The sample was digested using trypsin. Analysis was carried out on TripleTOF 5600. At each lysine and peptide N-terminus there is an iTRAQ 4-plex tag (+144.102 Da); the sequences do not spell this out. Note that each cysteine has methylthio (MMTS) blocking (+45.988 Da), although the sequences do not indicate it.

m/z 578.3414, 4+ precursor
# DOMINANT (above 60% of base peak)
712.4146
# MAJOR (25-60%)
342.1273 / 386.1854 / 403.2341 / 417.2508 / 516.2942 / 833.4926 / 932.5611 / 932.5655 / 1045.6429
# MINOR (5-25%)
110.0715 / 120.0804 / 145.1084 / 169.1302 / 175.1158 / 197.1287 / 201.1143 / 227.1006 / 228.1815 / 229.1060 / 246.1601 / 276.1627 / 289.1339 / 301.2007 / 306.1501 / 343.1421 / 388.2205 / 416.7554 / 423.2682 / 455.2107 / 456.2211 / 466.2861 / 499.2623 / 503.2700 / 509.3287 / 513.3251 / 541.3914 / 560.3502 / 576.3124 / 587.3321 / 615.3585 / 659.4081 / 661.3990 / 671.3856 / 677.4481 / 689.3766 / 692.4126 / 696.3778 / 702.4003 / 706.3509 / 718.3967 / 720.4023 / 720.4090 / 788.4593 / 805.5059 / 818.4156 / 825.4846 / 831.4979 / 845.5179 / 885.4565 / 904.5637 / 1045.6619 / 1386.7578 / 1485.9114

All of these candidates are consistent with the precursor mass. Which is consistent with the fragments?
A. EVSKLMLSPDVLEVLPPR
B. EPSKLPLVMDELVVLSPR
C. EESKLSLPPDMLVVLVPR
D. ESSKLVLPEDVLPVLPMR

D, sequence ESSKLVLPEDVLPVLPMR.

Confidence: 99%
Explained peaks:
m/z 145.1084: whole tag
m/z 175.1158: y1
m/z 197.1287: int PV
m/z 227.1006: int PE
m/z 289.1339: y2-17
m/z 342.1273: int PED
m/z 386.1854: y3-17
m/z 417.2508: b5^2+
m/z 455.2107: int LPED
m/z 499.2623: y4-17
m/z 516.2942: y4
m/z 560.3502: int SSKL
m/z 576.3124: y10-17^2+
m/z 615.3585: y5
m/z 692.4126: a4
m/z 702.4003: b4-18
m/z 712.4146: y6
m/z 720.4090: b4
m/z 833.4926: b5
m/z 904.5637: a6
m/z 932.5655: b6
m/z 1045.6429: b7
m/z 1386.7578: b10